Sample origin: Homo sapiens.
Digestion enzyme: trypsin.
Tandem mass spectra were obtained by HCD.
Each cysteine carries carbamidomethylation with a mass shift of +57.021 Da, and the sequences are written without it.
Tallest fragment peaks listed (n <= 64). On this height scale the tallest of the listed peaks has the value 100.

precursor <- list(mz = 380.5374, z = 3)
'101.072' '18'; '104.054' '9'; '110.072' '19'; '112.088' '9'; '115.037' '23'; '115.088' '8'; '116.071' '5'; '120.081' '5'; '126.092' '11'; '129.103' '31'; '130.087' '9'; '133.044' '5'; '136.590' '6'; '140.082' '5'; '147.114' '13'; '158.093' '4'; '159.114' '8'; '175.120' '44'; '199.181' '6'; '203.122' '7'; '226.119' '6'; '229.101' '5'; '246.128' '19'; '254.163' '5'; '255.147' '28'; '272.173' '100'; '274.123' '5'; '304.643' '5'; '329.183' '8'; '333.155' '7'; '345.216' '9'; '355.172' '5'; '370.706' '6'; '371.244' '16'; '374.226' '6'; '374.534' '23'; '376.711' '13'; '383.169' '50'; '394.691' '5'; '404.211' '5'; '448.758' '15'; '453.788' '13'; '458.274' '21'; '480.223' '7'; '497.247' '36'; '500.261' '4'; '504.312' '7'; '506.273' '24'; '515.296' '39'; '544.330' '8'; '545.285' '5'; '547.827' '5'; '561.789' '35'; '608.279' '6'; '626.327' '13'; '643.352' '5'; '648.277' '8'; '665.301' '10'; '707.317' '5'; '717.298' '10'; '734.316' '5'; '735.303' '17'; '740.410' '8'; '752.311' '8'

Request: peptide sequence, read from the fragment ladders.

The precursor, m/z 380.5374 with charge state 3+, has neutral mass 1138.590 Da.

y ladder, read from the C-terminal end, beginning with water plus a proton (19.018):
y1 175.120: +156.102 = R
y2 272.173: +97.053 = P
y3 371.244: +99.071 = V
y4 458.274: +87.030 = S
y5 515.296: +57.022 = G
y6 643.352: +128.056 = Q
y7 740.410: +97.058 = P
From the final y ion to the full peptide (MH+): 399.19 = residues left unassigned

From these steps alone: [gap 399.19]PQGSVPR.

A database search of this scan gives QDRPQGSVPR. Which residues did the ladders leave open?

Gap 399.19 -> QDR (399.187)
Peptide mass: 1138.584 Da (calculated).

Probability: 0.99
Fragment annotation: a1 101.072, imm. R-NH3 112.088, y2++ 136.590, y1-NH3 158.093, y1 175.120, int(PQ) 226.119, y2-H2O 254.163, y2-NH3 255.147, y2 272.173, b5-NH3++ 304.643, b6-NH3++ 333.155, y7++ 370.706, y3 371.244, precursor-H2O+++ 374.534, b3-NH3 383.169, y8++ 448.758, y4 458.274, b4-NH3 480.223, b4 497.247, y9++ 506.273, y5 515.296, b5-NH3 608.279, y6-NH3 626.327, y6 643.352, b6-NH3 665.301, y7 740.410